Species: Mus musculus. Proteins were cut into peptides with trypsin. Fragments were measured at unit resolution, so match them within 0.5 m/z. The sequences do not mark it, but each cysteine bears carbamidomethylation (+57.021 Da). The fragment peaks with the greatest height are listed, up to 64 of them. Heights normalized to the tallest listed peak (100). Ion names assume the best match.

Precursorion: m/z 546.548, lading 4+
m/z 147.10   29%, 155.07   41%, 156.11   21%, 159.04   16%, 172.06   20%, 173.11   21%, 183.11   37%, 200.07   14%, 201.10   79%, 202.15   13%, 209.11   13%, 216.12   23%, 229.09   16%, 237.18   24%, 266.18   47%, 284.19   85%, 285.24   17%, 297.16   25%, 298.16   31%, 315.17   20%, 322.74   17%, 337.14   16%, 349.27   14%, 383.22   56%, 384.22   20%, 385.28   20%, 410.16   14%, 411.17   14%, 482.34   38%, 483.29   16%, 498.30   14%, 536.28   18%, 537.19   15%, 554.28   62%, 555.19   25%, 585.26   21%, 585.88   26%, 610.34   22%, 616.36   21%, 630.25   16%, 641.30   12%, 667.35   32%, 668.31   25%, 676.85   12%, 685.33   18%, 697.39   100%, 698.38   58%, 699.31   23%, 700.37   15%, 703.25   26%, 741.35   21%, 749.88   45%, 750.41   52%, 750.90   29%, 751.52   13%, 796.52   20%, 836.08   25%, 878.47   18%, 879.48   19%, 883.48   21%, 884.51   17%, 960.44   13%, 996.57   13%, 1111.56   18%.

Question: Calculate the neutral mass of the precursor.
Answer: The expression (m/z − 1.00728) × 4 evaluates to 2182.163 Da.

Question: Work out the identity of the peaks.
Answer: y1 = 147.10, a2 = 172.06, b2-NH3 = 183.11, b2 = 200.07, y2-H2O = 266.18, y2 = 284.19, b3-H2O = 297.16, b3 = 315.17, y6++ = 349.27, y3 = 383.22, y3 iso1 = 384.22, b4-H2O = 410.16, y4 = 482.34, y4 iso1 = 483.29, b6-H2O = 554.28, b12-H2O++ = 585.26, y5 = 610.34, b7-H2O = 667.35, b7 = 685.33, y6 = 697.39, y6 iso1 = 698.38, y14++ = 750.41, y7 = 796.52, y17++ = 878.47, y8 = 883.48, y9 = 996.57, y10 = 1111.56

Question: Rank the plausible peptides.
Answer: QADLSGITGTKDLSVSQVVHK
ID confidence: firm

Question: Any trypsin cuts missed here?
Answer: Missed after K11; count 1.